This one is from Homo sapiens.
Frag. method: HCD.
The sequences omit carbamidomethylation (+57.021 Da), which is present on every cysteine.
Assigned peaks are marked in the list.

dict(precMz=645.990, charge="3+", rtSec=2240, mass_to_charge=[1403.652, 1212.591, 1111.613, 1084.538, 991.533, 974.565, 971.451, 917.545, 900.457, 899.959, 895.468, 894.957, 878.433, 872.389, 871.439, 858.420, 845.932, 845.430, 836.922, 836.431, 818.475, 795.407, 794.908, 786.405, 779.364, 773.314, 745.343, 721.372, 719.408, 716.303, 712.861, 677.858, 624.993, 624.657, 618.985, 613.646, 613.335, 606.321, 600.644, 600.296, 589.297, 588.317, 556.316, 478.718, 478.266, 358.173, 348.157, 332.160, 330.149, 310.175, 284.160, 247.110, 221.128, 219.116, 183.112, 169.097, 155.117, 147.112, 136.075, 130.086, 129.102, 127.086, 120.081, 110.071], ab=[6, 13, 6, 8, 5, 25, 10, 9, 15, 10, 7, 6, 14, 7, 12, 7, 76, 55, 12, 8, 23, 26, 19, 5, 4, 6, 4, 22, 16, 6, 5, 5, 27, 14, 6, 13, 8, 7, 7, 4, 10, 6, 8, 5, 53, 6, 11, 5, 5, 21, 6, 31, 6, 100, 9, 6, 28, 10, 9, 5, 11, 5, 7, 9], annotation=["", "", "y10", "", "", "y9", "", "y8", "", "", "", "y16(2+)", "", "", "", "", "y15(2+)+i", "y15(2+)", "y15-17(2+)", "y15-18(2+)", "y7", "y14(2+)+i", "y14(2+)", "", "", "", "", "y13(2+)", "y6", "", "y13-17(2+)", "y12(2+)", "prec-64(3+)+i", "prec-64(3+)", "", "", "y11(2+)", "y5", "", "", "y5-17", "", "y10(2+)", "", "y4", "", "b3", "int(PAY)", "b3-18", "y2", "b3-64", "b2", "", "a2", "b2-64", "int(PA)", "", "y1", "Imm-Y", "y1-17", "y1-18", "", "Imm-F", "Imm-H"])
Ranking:
1. M(ox)VTFSENHGVVIQPAYK [99%]
PTMs: oxidation on M1
Chemical formula: C87H134N22O26S
Monoisotopic mass: 1934.9560 Da
Share of listed intensity explained: 75%
Protein match: OX-2 membrane glycoprotein (CD200, P41217)
Residues: 75-91
Measured neutral mass: 1934.948 Da
Order not fixed by the main ion series: P14-A15